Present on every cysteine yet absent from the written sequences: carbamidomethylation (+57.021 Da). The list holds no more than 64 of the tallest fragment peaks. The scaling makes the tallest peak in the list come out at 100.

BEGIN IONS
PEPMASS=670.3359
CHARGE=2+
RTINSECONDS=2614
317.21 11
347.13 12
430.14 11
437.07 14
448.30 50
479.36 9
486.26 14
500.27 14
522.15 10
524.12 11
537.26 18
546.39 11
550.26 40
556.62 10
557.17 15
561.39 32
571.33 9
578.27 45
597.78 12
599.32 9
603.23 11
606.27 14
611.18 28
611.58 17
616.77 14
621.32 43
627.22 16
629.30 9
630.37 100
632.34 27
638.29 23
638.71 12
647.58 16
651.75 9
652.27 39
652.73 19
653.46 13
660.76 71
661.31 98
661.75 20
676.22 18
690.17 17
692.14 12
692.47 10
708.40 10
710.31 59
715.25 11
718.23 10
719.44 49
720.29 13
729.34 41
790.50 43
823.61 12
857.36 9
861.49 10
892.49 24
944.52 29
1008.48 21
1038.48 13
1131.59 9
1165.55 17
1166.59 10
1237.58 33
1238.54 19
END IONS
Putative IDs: {"LAM[Oxidation]M[Oxidation]AASAITATR": "very high"}
Modifications: oxidation on M3 and oxidation on M4
Formula: C54H98N16O19S2
Explained intensity: 39%
Source protein: Letm1 RBD domain-containing protein (AB1Y20_000829, A0AB34KA93)
Species: Prymnesium parvum
Order taken from the database: L1-A2, A11-T12
Annotated peaks: 347.13 = y3; 448.30 = y4; 479.36 = b4; 550.26 = b5; 561.39 = y5; 578.27 = y11++; 603.23 = b6-H2O; 621.32 = b6; 632.34 = y6; 661.31 = prec-H2O++; 708.40 = b7; 719.44 = y7; 720.29 = y7 iso1; 790.50 = y8; 861.49 = y9; 892.49 = b9; 1008.48 = y10; 1165.55 = b12; 1166.59 = b12 iso1

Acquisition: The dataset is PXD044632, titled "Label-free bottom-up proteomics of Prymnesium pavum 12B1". The sample was sourced from Prymnesium parvum. Sample conditions: strain: 12B1; material: lyophilized cell pellet; extract: tryptic peptides (urea/SDS lysate). Proteolytic enzyme: trypsin. MS instrument: Orbitrap Fusion | fragmentation: CID. The fragment scans are low resolution (about ±0.5 m/z).